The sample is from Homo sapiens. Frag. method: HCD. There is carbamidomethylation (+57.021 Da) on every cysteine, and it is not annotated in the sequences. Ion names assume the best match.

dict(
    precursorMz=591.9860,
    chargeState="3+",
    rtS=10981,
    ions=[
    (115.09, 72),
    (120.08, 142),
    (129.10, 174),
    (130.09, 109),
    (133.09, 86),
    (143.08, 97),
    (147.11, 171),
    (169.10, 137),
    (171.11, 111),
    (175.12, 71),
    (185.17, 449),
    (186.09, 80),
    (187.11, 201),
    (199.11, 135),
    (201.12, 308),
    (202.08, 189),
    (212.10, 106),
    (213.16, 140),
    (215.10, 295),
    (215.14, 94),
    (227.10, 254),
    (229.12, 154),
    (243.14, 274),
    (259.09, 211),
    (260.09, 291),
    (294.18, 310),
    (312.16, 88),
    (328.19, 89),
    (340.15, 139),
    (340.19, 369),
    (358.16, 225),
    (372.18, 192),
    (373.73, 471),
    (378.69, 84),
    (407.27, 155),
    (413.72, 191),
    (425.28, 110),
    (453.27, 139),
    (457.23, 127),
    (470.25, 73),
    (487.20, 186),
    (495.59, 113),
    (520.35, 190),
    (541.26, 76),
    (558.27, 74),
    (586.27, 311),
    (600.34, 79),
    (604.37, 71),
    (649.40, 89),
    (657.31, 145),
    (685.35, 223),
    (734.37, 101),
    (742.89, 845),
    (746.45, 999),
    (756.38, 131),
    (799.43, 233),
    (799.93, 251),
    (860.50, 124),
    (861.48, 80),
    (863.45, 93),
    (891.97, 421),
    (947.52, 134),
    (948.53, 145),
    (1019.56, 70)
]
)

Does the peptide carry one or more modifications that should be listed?
Negative.

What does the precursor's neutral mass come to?
Multiplying (m/z − 1.00728) by 3 gives a neutral mass of 1772.936 Da.

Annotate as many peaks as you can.
147.11 y1 +K, 294.18 y2 +F, 407.27 y3 +I, 520.35 y4 +L, 649.40 y5 +E, 746.45 y6 +P, 373.73 y6²⁺, 860.50 y7 +N, 947.52 y8 +S, 215.10 b2 +VD, 328.19 b3 +I, 457.23 b4 +E, 586.27 b5 +E, 685.35 b6 +V, 756.38 b7 +A, 129.10 y1-H2O, 130.09 y1-NH3, 187.11 a2, 340.15 internal DIE-H2O, 340.19 internal PEL, 358.16 internal DIE, 372.18 internal IEE, 453.27 internal PELI, 487.20 internal DIEE, 600.34 internal PELIF, 120.08 imm(F)

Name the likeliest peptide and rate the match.
VDIEEVAASNPELIFK
Estimated confidence: 99%

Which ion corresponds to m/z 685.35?
m/z: 685.35 | Ion: b6 | Description: the first 6 residues (VDIEEV), charge 1+

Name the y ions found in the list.
y1, y2, y3, y4, y5, y6, y7 and y8.

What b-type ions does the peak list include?
b2, b3, b4, b5, b6 and b7.